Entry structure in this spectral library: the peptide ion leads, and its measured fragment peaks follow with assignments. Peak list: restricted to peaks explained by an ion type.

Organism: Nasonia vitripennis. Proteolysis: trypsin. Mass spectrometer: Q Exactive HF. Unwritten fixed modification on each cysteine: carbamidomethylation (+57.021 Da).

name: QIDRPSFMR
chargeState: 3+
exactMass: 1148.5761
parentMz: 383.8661
data:
  84.045: 15  # imm Q-NH3
  86.097: 100  # imm L/I
  101.071: 8  # a1
  104.053: 7  # imm M
  112.087: 7  # imm R-NH3
  120.081: 32  # imm F
  158.091: 5  # y1-NH3
  175.119: 36  # y1
  185.091: 6  # internal PS
  214.154: 5  # a2
  225.123: 5  # b2-NH3
  229.118: 4  # internal ID
  306.159: 10  # y2
  377.862: 46  # precursor-H2O^3
  397.210: 25  # y6^2
  453.228: 8  # y3
  454.723: 43  # y7^2
  496.253: 12  # b4-NH3
  511.266: 7  # y8^2
  540.257: 10  # y4
  637.309: 12  # y5
Conf.: very strong, 99%

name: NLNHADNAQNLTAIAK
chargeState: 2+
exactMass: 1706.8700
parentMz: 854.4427
data:
  129.102: 100  # y1-H2O
  147.112: 37  # y1
  200.139: 18  # a2
  201.123: 16  # y2-NH3
  218.149: 66  # y2
  228.134: 32  # b2
  252.110: 11  # internal NH
  331.235: 31  # y3
  342.176: 12  # b3
  402.270: 17  # y4
  451.244: 11  # a4
  479.236: 43  # b4
  503.315: 32  # y5
  522.281: 13  # a5
  538.232: 11  # b10-NH3^2
  546.748: 34  # b10^2
  550.274: 34  # b5
  603.287: 16  # b11^2
  644.800: 14  # b12-H2O^2
  653.804: 13  # b12^2
  665.297: 13  # b6
  680.325: 17  # b13-H2O^2
  683.855: 39  # y13^2
  730.443: 10  # y7
  732.356: 12  # y14-NH3^2
  740.882: 17  # y14^2
  788.402: 13  # y15-H2O^2
  845.422: 33  # precursor-H2O^2
  845.927: 79  # precursor-NH3^2
  978.436: 28  # b9
  1043.583: 14  # y10
  1092.486: 14  # b10
  1158.608: 40  # y11
  1205.555: 18  # b11
  1229.642: 60  # y12
  1377.651: 16  # b13
Conf.: very strong, 99%

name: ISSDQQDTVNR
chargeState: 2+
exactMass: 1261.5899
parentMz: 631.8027
data:
  101.071: 15  # imm Q
  147.076: 6  # internal SS-CO
  157.060: 5  # internal SS-H2O
  173.128: 75  # a2
  175.071: 7  # internal SS
  175.118: 39  # y1
  183.113: 23  # b2-H2O
  201.122: 66  # b2
  203.065: 16  # internal SD
  244.092: 17  # internal DQ
  270.143: 24  # b3-H2O
  272.086: 7  # internal SSD-H2O
  289.161: 49  # y2
  290.097: 5  # internal SSD
  388.228: 23  # y3
  403.179: 8  # b4
  418.154: 15  # internal SSDQ
  421.711: 28  # y7-H2O^2
  430.709: 6  # y7^2
  488.230: 6  # y8^2
  489.277: 65  # y4
  531.245: 5  # b5
  531.738: 5  # y9^2
  604.304: 86  # y5
  715.333: 18  # y6-NH3
  732.361: 88  # y6
  774.320: 6  # b7
  843.392: 31  # y7-NH3
  860.422: 50  # y7
  975.445: 37  # y8
  1045.457: 8  # y9-NH3
  1062.478: 100  # y9
  1149.511: 88  # y10
Conf.: very strong, 99%

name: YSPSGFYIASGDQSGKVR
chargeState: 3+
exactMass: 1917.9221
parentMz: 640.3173
data:
  136.076: 100  # imm Y
  157.097: 18  # internal SP-CO
  175.119: 25  # y1
  185.092: 21  # internal SP
  223.107: 42  # a2
  242.113: 8  # internal PSG
  251.102: 18  # b2
  292.130: 8  # internal SGF
  329.186: 8  # y6-NH3^2
  368.160: 10  # internal GFY
  389.183: 11  # internal PSGF
  423.724: 8  # y8^2
  455.192: 6  # internal SGFY
  459.303: 9  # y4
  467.240: 10  # y9^2
  502.758: 17  # y10^2
  546.337: 16  # y5
  552.243: 27  # internal PSGFY
  556.949: 33  # y16^3
  559.306: 14  # y11^2
  632.318: 9  # y12-NH3^2
  665.330: 14  # internal PSGFYI
  674.397: 18  # y6
  742.878: 18  # y14^2
  743.379: 24  # y14^2 iso1
  786.393: 27  # y15^2
  834.920: 28  # y16^2
  846.444: 22  # y8
  933.473: 42  # y9
  1004.511: 65  # y10
  1117.597: 19  # y11
  1280.665: 12  # y12
Conf.: very strong, 99%

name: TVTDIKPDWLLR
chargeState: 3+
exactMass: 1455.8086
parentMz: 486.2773
data:
  159.091: 3  # imm W
  173.128: 100  # a2
  175.119: 8  # y1
  189.087: 2  # internal TD-CO
  201.123: 21  # b2
  217.082: 11  # internal TD
  242.186: 9  # internal IK
  288.202: 3  # y2
  302.171: 2  # b3
  316.150: 2  # internal VTD
  330.165: 3  # internal TDI
  400.228: 3  # y6^2
  401.284: 3  # y3
  464.275: 8  # y7^2
  480.270: 2  # precursor-H2O^3
  520.819: 4  # y8^2
  578.333: 2  # y9^2
  587.366: 16  # y4
  628.853: 19  # y10^2
  702.393: 4  # y5
  799.445: 77  # y6
  927.540: 10  # y7
  1040.626: 2  # y8
Conf.: very strong, 99%

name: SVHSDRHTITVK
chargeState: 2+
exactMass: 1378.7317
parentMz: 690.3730
data:
  110.071: 32  # imm H
  129.103: 40  # y1-H2O
  130.086: 8  # y1-NH3
  147.113: 37  # y1
  159.112: 12  # a2
  246.181: 40  # y2
  324.166: 11  # b3
  347.228: 46  # y3
  460.720: 31  # b8^2
  517.260: 31  # b9^2
  558.780: 100  # b10-H2O^2
  567.786: 74  # b10^2
  597.320: 48  # y10^2
  608.311: 13  # b11-H2O^2
  617.320: 15  # b11^2
  681.360: 42  # precursor-H2O^2
  681.866: 46  # precursor-H2O^2 iso1
  1033.521: 11  # b9
  1056.579: 14  # y9
  1134.558: 15  # b10
Conf.: very strong, 99%